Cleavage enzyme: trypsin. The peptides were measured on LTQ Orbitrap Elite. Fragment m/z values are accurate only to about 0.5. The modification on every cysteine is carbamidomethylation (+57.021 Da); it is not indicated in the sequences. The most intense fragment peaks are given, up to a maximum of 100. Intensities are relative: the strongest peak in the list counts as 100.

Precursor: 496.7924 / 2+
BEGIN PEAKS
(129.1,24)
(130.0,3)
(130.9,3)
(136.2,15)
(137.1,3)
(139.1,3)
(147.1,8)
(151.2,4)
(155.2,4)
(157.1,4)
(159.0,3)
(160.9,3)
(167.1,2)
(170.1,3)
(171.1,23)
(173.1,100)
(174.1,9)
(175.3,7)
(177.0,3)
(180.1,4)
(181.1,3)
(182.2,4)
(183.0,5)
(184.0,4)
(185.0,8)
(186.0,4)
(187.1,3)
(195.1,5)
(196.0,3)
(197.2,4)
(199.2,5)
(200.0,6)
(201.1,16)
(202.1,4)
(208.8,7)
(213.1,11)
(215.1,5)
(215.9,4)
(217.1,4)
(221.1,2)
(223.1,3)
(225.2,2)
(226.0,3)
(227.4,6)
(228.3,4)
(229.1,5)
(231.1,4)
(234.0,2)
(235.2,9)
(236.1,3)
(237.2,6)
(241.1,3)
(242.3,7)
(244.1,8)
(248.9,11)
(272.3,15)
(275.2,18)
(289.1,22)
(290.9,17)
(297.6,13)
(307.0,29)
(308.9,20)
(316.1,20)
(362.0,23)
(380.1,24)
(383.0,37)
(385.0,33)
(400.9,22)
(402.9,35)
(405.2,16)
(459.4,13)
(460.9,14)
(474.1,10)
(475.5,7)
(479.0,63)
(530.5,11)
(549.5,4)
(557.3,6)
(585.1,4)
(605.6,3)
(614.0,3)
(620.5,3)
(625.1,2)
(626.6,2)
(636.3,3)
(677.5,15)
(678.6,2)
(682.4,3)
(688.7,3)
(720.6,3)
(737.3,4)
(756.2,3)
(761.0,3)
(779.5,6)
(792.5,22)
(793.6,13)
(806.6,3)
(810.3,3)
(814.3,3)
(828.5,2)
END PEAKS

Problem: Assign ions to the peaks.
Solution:
- y1-H2O, 129.1
- y1, 147.1
- a2, 173.1
- b2-H2O, 183.0
- b2, 201.1
- y2, 275.2
- b3, 316.1
- y4, 459.4
- y6, 677.5
- y6 isotope, 678.6
- y7, 792.5
- y7 isotope, 793.6
- b8-H2O, 828.5

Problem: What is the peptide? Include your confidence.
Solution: SLDFAALKK
ID confidence: 0.99

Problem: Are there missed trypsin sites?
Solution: After K8; 1 in total.

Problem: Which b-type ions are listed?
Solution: b2 and b3.

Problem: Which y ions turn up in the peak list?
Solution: y1, y2, y4, y6 and y7.